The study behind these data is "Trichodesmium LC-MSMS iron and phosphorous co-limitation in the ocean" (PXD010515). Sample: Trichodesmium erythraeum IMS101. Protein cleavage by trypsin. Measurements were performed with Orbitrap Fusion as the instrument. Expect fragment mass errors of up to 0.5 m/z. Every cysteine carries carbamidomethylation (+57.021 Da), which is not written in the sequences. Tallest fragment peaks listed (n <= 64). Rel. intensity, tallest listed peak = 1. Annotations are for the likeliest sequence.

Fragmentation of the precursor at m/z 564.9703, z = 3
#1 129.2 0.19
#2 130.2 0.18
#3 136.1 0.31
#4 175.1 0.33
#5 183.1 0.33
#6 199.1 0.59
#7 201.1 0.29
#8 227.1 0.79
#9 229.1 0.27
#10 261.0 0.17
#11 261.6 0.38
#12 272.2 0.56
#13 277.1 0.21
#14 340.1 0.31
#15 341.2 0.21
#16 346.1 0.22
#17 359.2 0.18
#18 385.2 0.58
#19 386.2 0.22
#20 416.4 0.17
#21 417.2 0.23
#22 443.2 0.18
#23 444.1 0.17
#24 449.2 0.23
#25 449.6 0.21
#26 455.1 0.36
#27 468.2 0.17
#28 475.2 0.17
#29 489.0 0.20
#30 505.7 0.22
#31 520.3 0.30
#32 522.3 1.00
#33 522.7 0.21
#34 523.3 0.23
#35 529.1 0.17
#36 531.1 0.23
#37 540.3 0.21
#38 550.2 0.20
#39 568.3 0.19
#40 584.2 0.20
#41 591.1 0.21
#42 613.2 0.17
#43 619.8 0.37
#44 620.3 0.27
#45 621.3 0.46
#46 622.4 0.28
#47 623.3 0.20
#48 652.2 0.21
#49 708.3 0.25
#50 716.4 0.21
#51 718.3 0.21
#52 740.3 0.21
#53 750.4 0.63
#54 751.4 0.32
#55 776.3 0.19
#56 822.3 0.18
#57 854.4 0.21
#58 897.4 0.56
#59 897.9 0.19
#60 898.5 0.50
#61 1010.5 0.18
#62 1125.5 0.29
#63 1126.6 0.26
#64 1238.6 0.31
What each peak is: y1+ at 175.1; y2+ at 272.2; y3+ at 385.2; y4+ at 522.3; y4++ at 261.6; y5+ at 621.3; y6+ at 750.4; y7+ at 897.4; y7++ at 449.2; y8+ at 1010.5; y8++ at 505.7; y9+ at 1125.5; y10+ at 1238.6; y10++ at 619.8; y12+++ at 489.0; b2+ at 229.1; b4+ at 455.1; b5+ at 568.3; b5-H2O+ at 550.2; a2+ at 201.1; a5+ at 540.3; y3+ iso1 at 386.2; y6+ iso1 at 751.4; y9+ iso1 at 1126.6
Peptide: LDPELDLFEVHLPR (99%)
Chemical formula: C78H121N19O23; Theoretical neutral mass: 1691.8883 Da; Matched intensity: 47%; Backbone bonds with an ion: 11 of 13; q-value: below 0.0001; Protein: Uncharacterized protein (Tery_1981, Q113U2); Observed mass: 1691.889 Da